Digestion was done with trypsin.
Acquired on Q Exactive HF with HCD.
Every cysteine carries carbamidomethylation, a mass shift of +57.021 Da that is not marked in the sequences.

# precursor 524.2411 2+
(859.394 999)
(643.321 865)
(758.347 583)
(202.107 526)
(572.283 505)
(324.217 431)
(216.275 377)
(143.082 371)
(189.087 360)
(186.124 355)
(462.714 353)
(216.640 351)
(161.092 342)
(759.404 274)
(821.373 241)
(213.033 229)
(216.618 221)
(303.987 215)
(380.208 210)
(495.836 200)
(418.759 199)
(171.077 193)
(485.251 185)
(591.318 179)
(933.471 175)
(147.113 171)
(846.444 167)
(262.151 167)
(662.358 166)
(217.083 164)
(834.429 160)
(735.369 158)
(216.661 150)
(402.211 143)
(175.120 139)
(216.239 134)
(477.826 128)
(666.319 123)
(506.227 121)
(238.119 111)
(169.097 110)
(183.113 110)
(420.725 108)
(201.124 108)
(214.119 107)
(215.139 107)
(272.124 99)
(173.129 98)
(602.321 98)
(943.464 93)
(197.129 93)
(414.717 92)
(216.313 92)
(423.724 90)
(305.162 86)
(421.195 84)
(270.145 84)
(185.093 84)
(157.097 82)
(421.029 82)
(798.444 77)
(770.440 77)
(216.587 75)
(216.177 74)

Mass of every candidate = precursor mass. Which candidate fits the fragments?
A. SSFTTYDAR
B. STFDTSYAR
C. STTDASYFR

C, sequence STTDASYFR. Matching b and y ions: 1 for A, 3 for B and 7 for C.

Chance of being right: 99%
Peak identities:
161.092 a2
171.077 b2-H2O
175.120 y1
189.087 b2
272.124 b3-H2O
305.162 y2-NH3
421.195 y7-H2O^2+
485.251 y3
572.283 y4
643.321 y5
758.347 y6
859.394 y7